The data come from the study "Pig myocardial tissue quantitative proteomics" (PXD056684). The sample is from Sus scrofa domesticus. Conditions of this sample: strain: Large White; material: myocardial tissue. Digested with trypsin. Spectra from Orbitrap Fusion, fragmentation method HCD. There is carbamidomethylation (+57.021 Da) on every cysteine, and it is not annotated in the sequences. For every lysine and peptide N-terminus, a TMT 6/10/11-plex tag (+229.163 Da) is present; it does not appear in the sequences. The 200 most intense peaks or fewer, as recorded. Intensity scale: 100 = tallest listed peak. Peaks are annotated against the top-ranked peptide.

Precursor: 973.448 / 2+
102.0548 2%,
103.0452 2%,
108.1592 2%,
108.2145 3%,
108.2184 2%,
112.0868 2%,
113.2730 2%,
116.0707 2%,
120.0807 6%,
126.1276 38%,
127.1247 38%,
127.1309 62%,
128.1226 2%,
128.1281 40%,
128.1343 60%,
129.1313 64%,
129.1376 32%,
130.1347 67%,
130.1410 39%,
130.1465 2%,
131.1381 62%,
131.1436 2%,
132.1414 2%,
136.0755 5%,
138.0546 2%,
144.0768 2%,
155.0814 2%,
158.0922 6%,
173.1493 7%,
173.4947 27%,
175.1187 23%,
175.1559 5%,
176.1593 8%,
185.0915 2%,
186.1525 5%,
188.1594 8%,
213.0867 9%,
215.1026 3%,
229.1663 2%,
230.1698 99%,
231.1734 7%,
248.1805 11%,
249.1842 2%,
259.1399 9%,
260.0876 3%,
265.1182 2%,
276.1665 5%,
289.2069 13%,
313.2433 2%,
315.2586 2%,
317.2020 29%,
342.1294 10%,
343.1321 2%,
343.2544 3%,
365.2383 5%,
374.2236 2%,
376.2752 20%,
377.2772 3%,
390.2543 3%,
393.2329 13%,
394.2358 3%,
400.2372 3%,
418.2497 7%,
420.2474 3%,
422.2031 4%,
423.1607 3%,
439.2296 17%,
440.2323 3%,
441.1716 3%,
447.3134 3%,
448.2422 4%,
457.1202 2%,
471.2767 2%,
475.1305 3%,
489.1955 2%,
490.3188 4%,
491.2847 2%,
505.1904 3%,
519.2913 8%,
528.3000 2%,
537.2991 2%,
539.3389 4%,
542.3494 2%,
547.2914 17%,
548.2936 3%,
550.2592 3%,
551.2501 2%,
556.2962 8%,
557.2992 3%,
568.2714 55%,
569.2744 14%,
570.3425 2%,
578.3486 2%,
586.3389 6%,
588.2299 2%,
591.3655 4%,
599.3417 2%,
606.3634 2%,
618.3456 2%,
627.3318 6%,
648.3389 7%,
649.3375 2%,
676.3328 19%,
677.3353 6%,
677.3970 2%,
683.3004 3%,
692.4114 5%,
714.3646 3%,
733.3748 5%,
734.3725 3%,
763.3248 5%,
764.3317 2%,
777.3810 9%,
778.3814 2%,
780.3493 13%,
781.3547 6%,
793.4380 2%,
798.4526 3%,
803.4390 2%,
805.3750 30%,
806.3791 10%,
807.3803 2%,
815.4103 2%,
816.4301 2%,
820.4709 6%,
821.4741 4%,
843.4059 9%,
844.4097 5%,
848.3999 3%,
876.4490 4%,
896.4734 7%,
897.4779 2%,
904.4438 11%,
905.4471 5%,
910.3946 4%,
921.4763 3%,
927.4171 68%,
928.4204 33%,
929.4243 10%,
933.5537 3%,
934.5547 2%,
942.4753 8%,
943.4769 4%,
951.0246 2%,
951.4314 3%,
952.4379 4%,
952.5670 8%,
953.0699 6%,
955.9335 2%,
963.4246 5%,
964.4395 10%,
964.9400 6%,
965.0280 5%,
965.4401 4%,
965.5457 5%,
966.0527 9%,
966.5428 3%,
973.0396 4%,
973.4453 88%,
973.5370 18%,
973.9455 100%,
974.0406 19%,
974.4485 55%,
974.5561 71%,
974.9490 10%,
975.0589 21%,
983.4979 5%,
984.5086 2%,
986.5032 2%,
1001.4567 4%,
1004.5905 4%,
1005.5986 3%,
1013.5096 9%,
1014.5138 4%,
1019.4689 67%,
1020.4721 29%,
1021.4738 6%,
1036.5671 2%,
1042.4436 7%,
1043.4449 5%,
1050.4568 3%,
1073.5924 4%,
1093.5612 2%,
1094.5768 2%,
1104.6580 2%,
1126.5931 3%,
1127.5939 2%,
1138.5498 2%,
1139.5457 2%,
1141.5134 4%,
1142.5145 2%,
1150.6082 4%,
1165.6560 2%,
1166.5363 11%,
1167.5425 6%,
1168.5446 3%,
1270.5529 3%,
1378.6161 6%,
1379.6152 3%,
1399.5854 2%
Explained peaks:
y1 +R 175.1187
y2 +T 276.1665
y3 +Y 439.2296
y4 +E 568.2714
y5 +D 683.3004
y6 +P 780.3493
y7 +F 927.4171
y8 +D 1042.4436
y9 +V 1141.5134
y10 +E 1270.5529
y11 +E 1399.5854
b1 +S 317.2020
b2 +T 418.2497
b3 +E 547.2914
b4 +E 676.3328
b5 +E 805.3750
b6 +V 904.4438
b7 +D 1019.4689
b8 +F 1166.5363
b10 +PD 1378.6161
y1-17 158.0922
y2-17 259.1399
y3-17 422.2031
y4-18 550.2592
y4-17 551.2501
y6-17 763.3248
y7-17 910.3946
b2-18 400.2372
b7-18 1001.4567
a1 289.2069
a2 390.2543
a3 519.2913
a4 648.3389
a5 777.3810
a6 876.4490
a8 1138.5498
precursor-18^2 964.4395
precursor^2 973.4453
internal PD-28 185.0915
internal PD 213.0867
internal VD 215.1026
internal YT 265.1182
internal PDE 342.1294
internal FPDE 489.1955
internal PDEY 505.1904
imm E 102.0548
imm R-17 112.0868
imm F 120.0807
imm Y 136.0755
whole tag 230.1698
reporter ion 126.1276
reporter ion 127.1247
reporter ion 127.1309
reporter ion 128.1226
reporter ion 128.1281
reporter ion 128.1343
reporter ion 129.1313
reporter ion 129.1376
reporter ion 130.1347
reporter ion 130.1410
reporter ion 130.1465
reporter ion 131.1381
reporter ion 131.1436
reporter ion M+1 132.1414
whole tag M+1 231.1734
internal PDE M+1 343.1321
y3 M+1 440.2323
b3 M+1 548.2936
y4 M+1 569.2744
a4 M+1 649.3375
b4 M+1 677.3353
y6-17 M+1 764.3317
a5 M+1 778.3814
y6 M+1 781.3547
b5 M+1 806.3791
b5 M+2 807.3803
b6 M+1 905.4471
y7 M+1 928.4204
y7 M+2 929.4243
precursor-18^2 M+1 964.9400
precursor-18^2 M+2 965.4401
precursor^2 M+1 973.9455
precursor^2 M+2 974.4485
precursor^2 M+3 974.9490
b7 M+1 1020.4721
b7 M+2 1021.4738
y8 M+1 1043.4449
a8 M+1 1139.5457
y9 M+1 1142.5145
b8 M+1 1167.5425
b8 M+2 1168.5446
b10 M+1 1379.6152
Candidate peptides:
  STEEEVDFPDEYTR (firm, 99%)
Molecular formula: C81[13C]4H125N18[15N]O33
Theoretical neutral mass: 1944.8792 Da
Bonds covered: 13 of 13
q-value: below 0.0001
From protein: Histidine rich calcium binding protein (HRC, A0A8D0TWF8)
Residues: 339-352
Species: Sus scrofa
Observed mass: 1944.881 Da
Further peaks fit a co-eluting peptide: YYASEVAIQTTNK, charge 2, m/z 973.54; its peaks: y1 376.2752, y2 490.3188, b2 556.2962, y3 591.3655, b3 627.3318, y4 692.4114, b4 714.3646, y5 820.4709, b5 843.4059, y6 933.5537, b6 942.4753, y7 1004.5905, b7 1013.5096, b8 1126.5931